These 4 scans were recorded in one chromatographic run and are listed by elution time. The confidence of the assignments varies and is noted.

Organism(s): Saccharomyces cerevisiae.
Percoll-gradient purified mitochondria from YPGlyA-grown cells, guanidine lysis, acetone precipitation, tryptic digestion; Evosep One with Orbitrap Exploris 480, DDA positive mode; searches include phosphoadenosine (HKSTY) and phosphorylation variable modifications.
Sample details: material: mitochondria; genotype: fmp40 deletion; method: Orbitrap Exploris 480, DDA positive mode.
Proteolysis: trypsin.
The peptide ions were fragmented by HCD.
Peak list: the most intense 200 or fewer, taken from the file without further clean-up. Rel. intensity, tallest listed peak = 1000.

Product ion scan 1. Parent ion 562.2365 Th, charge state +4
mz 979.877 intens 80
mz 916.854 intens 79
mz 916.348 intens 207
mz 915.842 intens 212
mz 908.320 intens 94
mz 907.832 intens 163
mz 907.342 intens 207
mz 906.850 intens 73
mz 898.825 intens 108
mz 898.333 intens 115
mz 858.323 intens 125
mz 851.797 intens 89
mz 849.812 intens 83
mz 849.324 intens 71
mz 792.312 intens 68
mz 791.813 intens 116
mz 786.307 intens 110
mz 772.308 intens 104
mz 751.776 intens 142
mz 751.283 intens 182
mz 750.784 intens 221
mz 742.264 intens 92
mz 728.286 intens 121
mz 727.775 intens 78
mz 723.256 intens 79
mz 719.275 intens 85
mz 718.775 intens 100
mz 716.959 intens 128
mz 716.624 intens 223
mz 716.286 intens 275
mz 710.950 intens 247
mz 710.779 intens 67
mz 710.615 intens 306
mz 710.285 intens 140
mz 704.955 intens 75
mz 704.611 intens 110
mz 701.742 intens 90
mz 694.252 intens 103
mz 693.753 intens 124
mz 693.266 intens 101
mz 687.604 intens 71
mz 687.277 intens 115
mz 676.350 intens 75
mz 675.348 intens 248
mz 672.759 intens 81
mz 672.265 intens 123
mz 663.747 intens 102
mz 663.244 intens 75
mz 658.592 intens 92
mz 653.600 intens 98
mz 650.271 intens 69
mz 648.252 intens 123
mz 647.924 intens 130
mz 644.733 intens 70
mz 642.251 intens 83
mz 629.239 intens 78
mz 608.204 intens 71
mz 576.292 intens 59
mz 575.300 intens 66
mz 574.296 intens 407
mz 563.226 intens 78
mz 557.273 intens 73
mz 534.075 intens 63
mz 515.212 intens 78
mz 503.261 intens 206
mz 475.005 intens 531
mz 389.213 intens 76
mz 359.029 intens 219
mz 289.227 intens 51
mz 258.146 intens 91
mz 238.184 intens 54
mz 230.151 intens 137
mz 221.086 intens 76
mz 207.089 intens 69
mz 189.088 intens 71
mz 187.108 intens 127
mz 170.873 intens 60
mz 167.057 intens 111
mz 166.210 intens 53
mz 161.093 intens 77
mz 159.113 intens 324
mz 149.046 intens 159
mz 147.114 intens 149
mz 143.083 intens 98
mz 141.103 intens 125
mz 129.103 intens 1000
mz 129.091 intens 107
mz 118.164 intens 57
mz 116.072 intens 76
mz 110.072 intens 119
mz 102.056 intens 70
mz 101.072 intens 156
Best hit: VSTKDDEQSNEDNATANNQK, carrying a calcium ion in place of two protons (+37.947 Da) at an undetermined site
Probability: 0.90
Alternatives: -
Identified fragments: 147.114 -> y1, 389.213 -> y3, 503.261 -> y4, 574.296 -> y5, 675.348 -> y6, 672.265 -> y12^2+, 858.323 -> y15^2+, 915.842 -> y16^2+, 979.877 -> y17^2+, 653.600 -> y17^3+, 687.277 -> y18^3+, 716.286 -> y19^3+, 187.108 -> b2, 693.753 -> b12^2+, 750.784 -> b13^2+, 786.307 -> b14^2+, 129.103 -> y1-H2O, 258.146 -> y2-NH3, 557.273 -> y5-NH3, 663.244 -> y12-H2O^2+, 663.747 -> y12-NH3^2+, 727.775 -> y13-NH3^2+, 791.813 -> y14-H2O^2+, 849.324 -> y15-H2O^2+, 849.812 -> y15-NH3^2+, 906.850 -> y16-H2O^2+, 907.342 -> y16-NH3^2+, 742.264 -> b13-NH3^2+, 159.113 -> a2, 161.093 -> internal ST-CO, 189.088 -> internal ST, 230.151 -> internal TK, 101.072 -> imm(Q), 102.056 -> imm(E), 575.300 -> y5 13C, 676.350 -> y6 13C, 694.252 -> b12^2+ 13C, 716.624 -> y19^3+ 13C, 716.959 -> y19^3+ 13C2, 751.283 -> b13^2+ 13C, 792.312 -> y14-H2O^2+ 13C, 916.348 -> y16^2+ 13C, 916.854 -> y16^2+ 13C2

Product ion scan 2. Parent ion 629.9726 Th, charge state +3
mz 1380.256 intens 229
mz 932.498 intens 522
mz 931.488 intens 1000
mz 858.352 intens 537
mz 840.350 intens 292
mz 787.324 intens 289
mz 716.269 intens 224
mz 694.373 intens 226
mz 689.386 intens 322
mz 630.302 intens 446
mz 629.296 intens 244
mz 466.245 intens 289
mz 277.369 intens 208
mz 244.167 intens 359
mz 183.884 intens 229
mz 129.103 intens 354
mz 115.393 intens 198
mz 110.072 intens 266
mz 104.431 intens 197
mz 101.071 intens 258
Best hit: TPTDDAN[Deamidated]AAVGGQDTTKPK
Probability: 0.75
Alternatives: none of these 0.25
Identified fragments: 244.167 -> y2, 689.386 -> y6, 931.488 -> y9, 466.245 -> y9^2+, 716.269 -> b7, 787.324 -> b8, 858.352 -> b9, 129.103 -> y1-H2O, 840.350 -> b9-H2O, 101.071 -> imm(Q), 932.498 -> y9 13C

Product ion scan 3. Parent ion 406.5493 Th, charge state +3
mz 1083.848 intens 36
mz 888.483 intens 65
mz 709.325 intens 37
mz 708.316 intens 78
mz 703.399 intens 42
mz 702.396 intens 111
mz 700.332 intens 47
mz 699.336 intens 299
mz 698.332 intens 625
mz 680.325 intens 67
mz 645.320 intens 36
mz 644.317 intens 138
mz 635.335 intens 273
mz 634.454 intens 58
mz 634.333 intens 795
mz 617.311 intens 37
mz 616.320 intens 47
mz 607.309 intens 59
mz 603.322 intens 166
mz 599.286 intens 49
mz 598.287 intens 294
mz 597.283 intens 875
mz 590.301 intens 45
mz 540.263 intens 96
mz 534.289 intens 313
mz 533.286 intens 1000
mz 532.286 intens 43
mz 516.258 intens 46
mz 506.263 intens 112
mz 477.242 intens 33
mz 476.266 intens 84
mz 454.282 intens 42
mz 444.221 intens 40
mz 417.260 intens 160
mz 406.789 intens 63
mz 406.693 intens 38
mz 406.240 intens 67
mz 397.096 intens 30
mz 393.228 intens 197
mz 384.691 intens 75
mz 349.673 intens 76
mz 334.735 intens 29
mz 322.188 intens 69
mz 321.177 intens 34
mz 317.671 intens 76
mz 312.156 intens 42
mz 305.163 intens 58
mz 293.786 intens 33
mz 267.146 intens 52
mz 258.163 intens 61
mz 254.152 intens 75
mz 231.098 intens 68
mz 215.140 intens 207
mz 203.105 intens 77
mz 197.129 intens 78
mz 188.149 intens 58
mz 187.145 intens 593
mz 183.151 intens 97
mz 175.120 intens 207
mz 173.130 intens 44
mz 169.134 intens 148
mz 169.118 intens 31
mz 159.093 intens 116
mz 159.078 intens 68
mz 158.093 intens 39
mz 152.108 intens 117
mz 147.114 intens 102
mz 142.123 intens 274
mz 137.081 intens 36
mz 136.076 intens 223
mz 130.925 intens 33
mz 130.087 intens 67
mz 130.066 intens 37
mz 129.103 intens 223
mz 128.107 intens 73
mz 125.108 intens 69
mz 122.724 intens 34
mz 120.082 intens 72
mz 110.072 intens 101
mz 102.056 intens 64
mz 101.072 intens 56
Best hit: VTEWVAN[Deamidated]NRK
Probability: 0.90
Alternatives: -
Chemical formula: C53H84N16O17
Identified fragments: 147.114 -> y1, 152.108 -> y2^2+, 417.260 -> y3, 532.286 -> y4, 603.322 -> y5, 702.396 -> y6, 888.483 -> y7, 129.103 -> y1-H2O, 130.087 -> y1-NH3, 312.156 -> b3-H2O, 173.130 -> a2, 102.056 -> imm(E), 159.093 -> imm(W), 703.399 -> y6 13C

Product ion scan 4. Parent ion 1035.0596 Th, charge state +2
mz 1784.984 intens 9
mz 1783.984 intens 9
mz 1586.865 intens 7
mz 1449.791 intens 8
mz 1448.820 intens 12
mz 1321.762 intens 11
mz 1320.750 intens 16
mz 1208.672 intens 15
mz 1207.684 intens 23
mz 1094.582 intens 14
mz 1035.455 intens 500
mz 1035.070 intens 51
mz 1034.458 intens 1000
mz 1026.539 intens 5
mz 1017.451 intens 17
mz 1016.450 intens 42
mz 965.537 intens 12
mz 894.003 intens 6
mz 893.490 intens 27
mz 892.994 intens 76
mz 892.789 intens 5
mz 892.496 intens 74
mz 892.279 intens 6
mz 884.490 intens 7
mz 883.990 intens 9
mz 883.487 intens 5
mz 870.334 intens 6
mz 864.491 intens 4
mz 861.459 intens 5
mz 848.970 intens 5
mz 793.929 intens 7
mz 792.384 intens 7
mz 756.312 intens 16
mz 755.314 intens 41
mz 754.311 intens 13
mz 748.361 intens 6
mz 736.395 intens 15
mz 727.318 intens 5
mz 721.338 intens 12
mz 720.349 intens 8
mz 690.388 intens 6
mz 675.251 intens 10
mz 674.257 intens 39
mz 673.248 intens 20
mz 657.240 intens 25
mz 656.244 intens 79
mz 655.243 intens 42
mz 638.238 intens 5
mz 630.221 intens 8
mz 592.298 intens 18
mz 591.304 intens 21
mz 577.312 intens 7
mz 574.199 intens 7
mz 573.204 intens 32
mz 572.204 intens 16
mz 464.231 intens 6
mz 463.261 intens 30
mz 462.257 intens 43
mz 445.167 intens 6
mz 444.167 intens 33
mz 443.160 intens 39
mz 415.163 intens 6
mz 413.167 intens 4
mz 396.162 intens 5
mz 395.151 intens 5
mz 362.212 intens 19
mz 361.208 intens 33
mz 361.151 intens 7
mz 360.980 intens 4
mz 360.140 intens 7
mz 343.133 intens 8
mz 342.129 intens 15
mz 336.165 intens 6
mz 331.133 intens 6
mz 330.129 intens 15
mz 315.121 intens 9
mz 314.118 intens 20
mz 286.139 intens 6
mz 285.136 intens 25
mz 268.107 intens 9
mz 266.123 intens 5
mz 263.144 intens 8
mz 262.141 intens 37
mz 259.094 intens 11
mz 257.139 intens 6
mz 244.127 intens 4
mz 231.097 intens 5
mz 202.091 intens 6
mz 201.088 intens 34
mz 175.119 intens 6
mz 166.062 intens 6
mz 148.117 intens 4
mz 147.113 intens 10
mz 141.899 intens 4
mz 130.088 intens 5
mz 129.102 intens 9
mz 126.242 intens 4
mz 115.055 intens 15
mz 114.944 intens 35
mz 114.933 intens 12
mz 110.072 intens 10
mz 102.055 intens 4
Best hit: FHPTHQIIETKPSTLYR selected as M+1
Probability: 0.99
Alternatives: -
Chemical formula: C95H146N26O26
Identified fragments: 175.119 -> y1, 736.395 -> y6, 864.491 -> y7, 965.537 -> y8, 1094.582 -> y9, 1207.684 -> y10, 1320.750 -> y11, 1448.820 -> y12, 1783.984 -> y15, 892.496 -> y15^2+, 285.136 -> b2, 748.361 -> b6, 883.487 -> y15-H2O^2+, 883.990 -> y15-NH3^2+, 257.139 -> a2, 286.139 -> internal PST, 336.165 -> internal HPT, 577.312 -> internal PTHQI, 102.055 -> imm(E), 110.072 -> imm(H), 884.490 -> y15-NH3^2+ 13C, 892.994 -> y15^2+ 13C, 893.490 -> y15^2+ 13C2, 1321.762 -> y11 13C, 1784.984 -> y15 13C